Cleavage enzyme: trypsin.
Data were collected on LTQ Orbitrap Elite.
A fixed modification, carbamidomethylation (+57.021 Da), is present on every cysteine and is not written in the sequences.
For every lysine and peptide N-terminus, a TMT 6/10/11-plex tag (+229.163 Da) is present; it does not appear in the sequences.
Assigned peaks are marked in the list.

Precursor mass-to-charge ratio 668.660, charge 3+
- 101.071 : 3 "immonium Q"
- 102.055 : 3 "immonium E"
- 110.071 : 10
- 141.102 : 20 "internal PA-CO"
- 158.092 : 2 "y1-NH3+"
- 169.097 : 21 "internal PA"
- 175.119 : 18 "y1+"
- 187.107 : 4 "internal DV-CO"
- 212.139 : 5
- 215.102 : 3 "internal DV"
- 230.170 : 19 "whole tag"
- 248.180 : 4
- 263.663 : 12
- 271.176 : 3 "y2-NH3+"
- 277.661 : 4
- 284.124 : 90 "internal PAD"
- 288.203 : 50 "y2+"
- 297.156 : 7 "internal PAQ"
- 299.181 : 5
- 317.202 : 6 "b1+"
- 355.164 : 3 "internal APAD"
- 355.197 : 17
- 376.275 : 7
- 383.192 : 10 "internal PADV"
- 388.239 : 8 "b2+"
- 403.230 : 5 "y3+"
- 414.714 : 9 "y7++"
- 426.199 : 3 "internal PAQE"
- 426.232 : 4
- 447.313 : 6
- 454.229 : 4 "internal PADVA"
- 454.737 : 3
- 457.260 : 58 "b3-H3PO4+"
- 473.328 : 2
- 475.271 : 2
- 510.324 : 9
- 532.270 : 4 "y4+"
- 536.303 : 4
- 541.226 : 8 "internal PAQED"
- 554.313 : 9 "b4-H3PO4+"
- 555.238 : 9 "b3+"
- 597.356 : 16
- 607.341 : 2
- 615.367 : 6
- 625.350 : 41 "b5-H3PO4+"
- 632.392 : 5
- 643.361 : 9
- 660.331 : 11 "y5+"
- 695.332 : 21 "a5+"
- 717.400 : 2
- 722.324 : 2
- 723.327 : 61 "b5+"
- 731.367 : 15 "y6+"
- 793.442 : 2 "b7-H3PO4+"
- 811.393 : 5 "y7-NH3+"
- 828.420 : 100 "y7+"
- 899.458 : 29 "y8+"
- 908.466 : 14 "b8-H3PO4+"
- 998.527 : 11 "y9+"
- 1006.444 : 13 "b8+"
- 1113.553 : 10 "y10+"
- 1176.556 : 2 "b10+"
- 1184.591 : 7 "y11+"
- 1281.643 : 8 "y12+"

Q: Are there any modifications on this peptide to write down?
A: Yes, it has phosphorylation on S3.

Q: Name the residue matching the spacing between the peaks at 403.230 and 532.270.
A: It works out to 129.040, which fits glutamate (E) (residue mass 129.043).

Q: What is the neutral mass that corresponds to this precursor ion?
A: 2002.958 Da, found by subtracting 1.00728 from the m/z and multiplying the difference by 3.

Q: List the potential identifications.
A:
  SAS(ph)PAPADVAPAQEDLR	near certain, 99%

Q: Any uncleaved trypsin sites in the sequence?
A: Count: 0.

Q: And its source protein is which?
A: Ras GTPase-activating protein-binding protein 1 (G3bp1, D3ZYS7), residues 229 to 245; the same sequence is also encoded elsewhere (other genes: 1).

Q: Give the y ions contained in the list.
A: y1, y2, y3, y4, y5, y6, y7, y8, y9, y10, y11 and y12.

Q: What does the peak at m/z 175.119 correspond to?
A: m/z 175.119 = y1+; the last residue (R), charge 1+.